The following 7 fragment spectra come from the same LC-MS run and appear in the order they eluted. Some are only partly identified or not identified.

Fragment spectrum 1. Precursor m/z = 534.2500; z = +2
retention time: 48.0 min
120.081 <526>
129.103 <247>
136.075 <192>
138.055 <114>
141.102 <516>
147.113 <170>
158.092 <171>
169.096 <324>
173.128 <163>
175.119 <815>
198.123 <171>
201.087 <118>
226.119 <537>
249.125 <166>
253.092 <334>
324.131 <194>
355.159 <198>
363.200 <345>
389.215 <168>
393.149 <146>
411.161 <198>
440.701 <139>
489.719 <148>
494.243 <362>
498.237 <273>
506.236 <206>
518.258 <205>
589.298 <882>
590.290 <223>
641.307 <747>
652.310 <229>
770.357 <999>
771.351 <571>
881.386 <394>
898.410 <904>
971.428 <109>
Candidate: APQEFMTSR isolated at M+1 (very high)
Modified residues: none
Matched intensity: 62%
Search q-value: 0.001
Taxon: Rattus norvegicus
Order taken from the database: T7-S8
Fragment annotation:
120.081 imm(F)
141.102 a2
158.092 y1-NH3
169.096 b2
175.119 y1
198.123 internal-PQ-CO
226.119 internal-PQ
355.159 internal-PQE
363.200 y3
440.701 y7-H2O^2
489.719 y8-NH3^2
494.243 y4
498.237 y8^2
641.307 y5
770.357 y6
881.386 y7-NH3
898.410 y7

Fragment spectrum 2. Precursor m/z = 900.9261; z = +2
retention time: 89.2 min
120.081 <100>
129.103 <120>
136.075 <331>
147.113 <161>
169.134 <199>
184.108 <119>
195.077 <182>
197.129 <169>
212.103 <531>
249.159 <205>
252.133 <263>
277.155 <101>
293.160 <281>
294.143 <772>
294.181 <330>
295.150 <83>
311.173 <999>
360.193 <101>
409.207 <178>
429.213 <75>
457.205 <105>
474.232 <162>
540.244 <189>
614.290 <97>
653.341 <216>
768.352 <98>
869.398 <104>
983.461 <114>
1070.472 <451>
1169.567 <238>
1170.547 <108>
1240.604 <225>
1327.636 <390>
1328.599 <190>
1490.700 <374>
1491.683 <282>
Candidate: NPVYSAVSNTDLMDFK (very high)
Modified residues: none
Matched intensity: 86%
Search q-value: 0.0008
Taxon: Rattus norvegicus
Order taken from the database: N1-P2
Fragment annotation:
120.081 imm(F)
129.103 y1-H2O
136.075 imm(Y)
147.113 y1
169.134 internal-PV-CO
184.108 a2
195.077 b2-NH3
197.129 internal-PV
212.103 b2
277.155 y2-NH3
293.160 b3-H2O
294.143 b3-NH3
294.181 y2
311.173 b3
360.193 internal-PVY
409.207 y3
457.205 b4-NH3
474.232 b4
540.244 y4
614.290 b6-H2O
653.341 y5
768.352 y6
869.398 y7
983.461 y8
1070.472 y9
1169.567 y10
1240.604 y11
1327.636 y12
1490.700 y13

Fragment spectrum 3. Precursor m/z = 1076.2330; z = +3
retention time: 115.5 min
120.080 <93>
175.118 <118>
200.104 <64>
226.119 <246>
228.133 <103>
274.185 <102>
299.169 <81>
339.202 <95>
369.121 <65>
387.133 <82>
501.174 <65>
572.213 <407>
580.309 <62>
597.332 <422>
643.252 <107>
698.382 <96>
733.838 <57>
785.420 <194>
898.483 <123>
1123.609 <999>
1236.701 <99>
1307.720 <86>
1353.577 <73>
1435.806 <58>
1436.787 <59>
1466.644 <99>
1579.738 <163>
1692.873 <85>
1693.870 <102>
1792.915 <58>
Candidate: C[Pyro-carbamidomethyl]AATNAAGTTQSHVLLLVQALPQISTPPEVR (moderate)
Fragment annotation:
175.118 y1
200.104 internal-QA
226.119 internal-PQ
228.133 internal-VQ
274.185 y2
299.169 y5^2
339.202 internal-LPQ
369.121 b4-H2O
387.133 b4
501.174 b5
572.213 b6
580.309 y5-NH3
597.332 y5
643.252 b7
698.382 y6
733.838 b15^2
785.420 y7
898.483 y8
1123.609 y10
1236.701 y11
1307.720 y12
1353.577 b14
1435.806 y13
1466.644 b15
1579.738 b16

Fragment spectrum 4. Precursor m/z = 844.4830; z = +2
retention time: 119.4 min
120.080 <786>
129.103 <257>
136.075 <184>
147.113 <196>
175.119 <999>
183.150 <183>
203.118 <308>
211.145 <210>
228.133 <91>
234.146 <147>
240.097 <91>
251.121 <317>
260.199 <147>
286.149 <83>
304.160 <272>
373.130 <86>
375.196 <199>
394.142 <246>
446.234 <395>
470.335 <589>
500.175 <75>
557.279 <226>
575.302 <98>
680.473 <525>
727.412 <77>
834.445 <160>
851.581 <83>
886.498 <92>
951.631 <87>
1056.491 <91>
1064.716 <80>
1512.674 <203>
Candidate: FMDASALTGLPLPLIK isolated at M+1 (low); alternatively FMDASALTGIPLPLIK isolated at M+1 (low)
Fragment annotation, assuming the first:
120.080 imm(F)
129.103 y1-H2O
147.113 y1
251.121 a2
260.199 y2
394.142 b3
470.335 y4
680.473 y6
951.631 y9
1064.716 y10

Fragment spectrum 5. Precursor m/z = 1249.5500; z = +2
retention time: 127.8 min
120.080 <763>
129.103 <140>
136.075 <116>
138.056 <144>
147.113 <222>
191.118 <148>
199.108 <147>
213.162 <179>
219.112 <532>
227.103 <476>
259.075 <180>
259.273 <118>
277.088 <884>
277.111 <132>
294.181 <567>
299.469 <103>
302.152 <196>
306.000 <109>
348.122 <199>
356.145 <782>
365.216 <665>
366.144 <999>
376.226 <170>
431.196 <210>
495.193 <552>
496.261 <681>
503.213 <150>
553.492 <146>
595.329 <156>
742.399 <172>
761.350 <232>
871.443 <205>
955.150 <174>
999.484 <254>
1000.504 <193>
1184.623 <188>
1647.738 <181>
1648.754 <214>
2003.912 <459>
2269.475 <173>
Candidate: FAM[Oxidation]EPEEFDSDALQ[Deamidated]EFVMAFK (moderate); alternatively FAM[Oxidation]EPEEFDSDALQEFVMAFK isolated at M+1 (very low)
Taxon: Rattus norvegicus
Fragment annotation, assuming the first:
120.080 imm(F)
129.103 y1-H2O
147.113 y1
191.118 a2
199.108 internal-EP-CO
219.112 b2
227.103 internal-EP
259.075 internal-M[Oxidation]E-H2O
277.088 internal-M[Oxidation]E
294.181 y2
302.152 b3-CH4SO
348.122 internal-AM[Oxidation]E
356.145 internal-EPE
365.216 y3
366.144 b3
431.196 b4-CH4SO
495.193 b4
496.261 y4
503.213 internal-PEEF
595.329 y5
742.399 y6
871.443 y7
1184.623 y10
1648.754 y14
2003.912 y17

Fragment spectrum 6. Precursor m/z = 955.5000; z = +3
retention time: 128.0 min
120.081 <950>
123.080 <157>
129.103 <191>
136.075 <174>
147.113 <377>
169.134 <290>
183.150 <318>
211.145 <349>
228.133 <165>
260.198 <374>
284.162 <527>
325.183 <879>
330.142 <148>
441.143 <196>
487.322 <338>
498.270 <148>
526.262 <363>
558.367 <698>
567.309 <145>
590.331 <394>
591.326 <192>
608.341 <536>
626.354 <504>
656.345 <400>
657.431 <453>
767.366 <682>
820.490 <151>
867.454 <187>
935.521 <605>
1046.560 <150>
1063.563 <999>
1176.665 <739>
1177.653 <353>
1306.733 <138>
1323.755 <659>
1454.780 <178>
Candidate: ISTPLNP[Oxidation]GSPVSNQMFIQDYVANLLK isolated at M+2 (low); alternatively ISTPLNPGSP[Oxidation]VSNQMFIQDYVANLLK isolated at M+2 (very low); alternatively ISTPLNPGSPVSNQM[Oxidation]FIQDYVANLLK isolated at M+2 (very low)
Fragment annotation, assuming the first:
120.081 imm(F)
129.103 y1-H2O
136.075 imm(Y)
147.113 y1
183.150 internal-PL-CO
211.145 internal-PL
228.133 internal-LN
260.198 y2
284.162 b3-H2O
330.142 internal-SNQ
487.322 y4
526.262 internal-PVSNQ
558.367 y5
608.341 b6-H2O
626.354 b6
657.431 y6
820.490 y7
935.521 y8
1046.560 y9-NH3
1063.563 y9
1176.665 y10
1323.755 y11
1454.780 y12

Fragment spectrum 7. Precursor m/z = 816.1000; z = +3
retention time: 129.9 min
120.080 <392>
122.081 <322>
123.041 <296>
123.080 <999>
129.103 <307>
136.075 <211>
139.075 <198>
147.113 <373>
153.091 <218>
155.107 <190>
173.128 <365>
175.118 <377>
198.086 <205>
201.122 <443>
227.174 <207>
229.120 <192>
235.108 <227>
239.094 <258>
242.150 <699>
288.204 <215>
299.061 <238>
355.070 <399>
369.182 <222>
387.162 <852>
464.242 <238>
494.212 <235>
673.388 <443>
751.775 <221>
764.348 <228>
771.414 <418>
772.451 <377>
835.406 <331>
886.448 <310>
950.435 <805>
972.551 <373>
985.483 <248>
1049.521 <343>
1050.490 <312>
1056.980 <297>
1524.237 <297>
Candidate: VTSELLQLLLQ[Deamidated]SAVDANM[Oxidation]NTLR (low); alternatively VTSELLQLLLQSAVDANM[Oxidation]NTLR isolated at M+1 (very low)
Fragment annotation, assuming the first:
173.128 a2
175.118 y1
201.122 b2
288.204 y2
771.414 y7-CH4SO
835.406 y7
950.435 y8

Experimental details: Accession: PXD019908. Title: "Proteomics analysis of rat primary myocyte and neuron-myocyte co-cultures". Taxon: Rattus norvegicus. Conditions of this sample: material: neonatal cardiomyocyte and sympathetic neuron co-culture cells; treatment: co-culture with sympathetic stellate neurons. Proteins were digested with trypsin. The experiment used Q Exactive as its mass spectrometer.